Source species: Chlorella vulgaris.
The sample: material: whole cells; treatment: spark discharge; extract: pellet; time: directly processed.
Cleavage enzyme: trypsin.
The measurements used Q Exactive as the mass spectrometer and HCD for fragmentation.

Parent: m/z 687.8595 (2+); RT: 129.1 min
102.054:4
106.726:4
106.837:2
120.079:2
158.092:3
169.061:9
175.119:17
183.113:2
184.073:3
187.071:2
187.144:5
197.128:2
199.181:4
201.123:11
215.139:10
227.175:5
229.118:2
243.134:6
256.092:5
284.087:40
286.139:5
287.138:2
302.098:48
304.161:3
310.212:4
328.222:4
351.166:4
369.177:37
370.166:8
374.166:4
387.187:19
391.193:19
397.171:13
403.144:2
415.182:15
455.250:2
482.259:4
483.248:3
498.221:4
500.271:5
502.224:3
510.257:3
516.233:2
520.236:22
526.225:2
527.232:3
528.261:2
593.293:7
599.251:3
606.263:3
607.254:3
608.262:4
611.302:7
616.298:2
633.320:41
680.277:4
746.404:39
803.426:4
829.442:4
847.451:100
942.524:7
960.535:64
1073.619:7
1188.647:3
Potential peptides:
1. ADDLLEELSLTR, probability 90%
PTMs: none
Molecular formula: C58H99N15O23
Theoretical neutral mass: 1373.7038 Da
Explained intensity: 60%
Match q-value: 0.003
Organism: Chlorella vulgaris
Measured neutral mass: 1373.704 Da
Cleavage: one end was not made by the enzyme
Order taken from the database: A1-D2, E6-T11
Interpreted peaks: 102.054 -> imm. E, 158.092 -> y1-17, 169.061 -> b2-18, 175.119 -> y1, 183.113 -> internal LS-18, 187.071 -> b2, 187.144 -> internal LT-28, 197.128 -> internal LT-18, 199.181 -> internal LL-28, 201.123 -> internal LS, 215.139 -> internal LT, 227.175 -> internal LL, 229.118 -> internal DL, 243.134 -> internal LE, 284.087 -> b3-18, 302.098 -> b3, 387.187 -> a4, 397.171 -> b4-18, 415.182 -> b4, 500.271 -> a5, 510.257 -> b5-18, 528.261 -> b5, 829.442 -> y7-18, 847.451 -> y7, 942.524 -> y8-18, 960.535 -> y8, 1073.619 -> y9, 1188.647 -> y10